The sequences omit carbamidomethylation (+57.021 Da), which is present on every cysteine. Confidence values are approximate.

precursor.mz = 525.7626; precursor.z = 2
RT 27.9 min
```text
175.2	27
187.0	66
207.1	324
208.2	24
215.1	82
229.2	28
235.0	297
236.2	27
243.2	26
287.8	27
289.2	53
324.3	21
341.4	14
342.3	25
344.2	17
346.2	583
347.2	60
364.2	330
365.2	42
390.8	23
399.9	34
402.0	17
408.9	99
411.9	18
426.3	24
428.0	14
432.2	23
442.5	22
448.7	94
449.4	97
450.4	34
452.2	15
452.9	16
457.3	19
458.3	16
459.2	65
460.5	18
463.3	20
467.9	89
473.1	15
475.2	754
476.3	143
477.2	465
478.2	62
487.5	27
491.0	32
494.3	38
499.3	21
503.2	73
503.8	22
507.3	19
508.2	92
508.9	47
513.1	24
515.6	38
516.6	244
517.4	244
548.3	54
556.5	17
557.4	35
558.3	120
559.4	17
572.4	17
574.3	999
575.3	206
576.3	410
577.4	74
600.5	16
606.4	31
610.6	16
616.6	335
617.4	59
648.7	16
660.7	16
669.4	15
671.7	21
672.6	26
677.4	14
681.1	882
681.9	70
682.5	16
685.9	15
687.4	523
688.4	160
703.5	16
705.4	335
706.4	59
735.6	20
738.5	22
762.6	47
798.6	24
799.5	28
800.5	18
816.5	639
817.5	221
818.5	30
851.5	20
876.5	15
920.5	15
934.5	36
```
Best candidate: SFEIVEGNR
ID confidence: 99%
Formula: C45H71N13O16; Mass error: -3.4 ppm; Cleavages seen: 7 of 8; Precursor neutral mass: 1049.511 Da; Termini: one end was not made by the enzyme
Peak labels:
175.2: y1
289.2: y2
346.2: y3
475.2: y4
574.3: y5
687.4: y6
816.5: y7
408.9: y7^2
235.0: b2
364.2: b3
477.2: b4
576.3: b5
705.4: b6
557.4: y5-NH3
459.2: b4-H2O
558.3: b5-H2O
207.1: a2
548.3: a5
516.6: parent-H2O^2
365.2: b3 isotope
476.3: y4 isotope
478.2: b4 isotope
559.4: b5-H2O isotope
575.3: y5 isotope
577.4: b5 isotope
688.4: y6 isotope
706.4: b6 isotope
817.5: y7 isotope

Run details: Sample origin: Bacillus subtilis subsp. subtilis str. 168. Conditions of this sample: strain: 168 trp+; material: cells (intracellular proteins); extract: Arg-C digest; method: LTQ Orbitrap Elite, CID. Ion dissociation was performed by CID. Expect fragment mass errors of up to 0.5 m/z.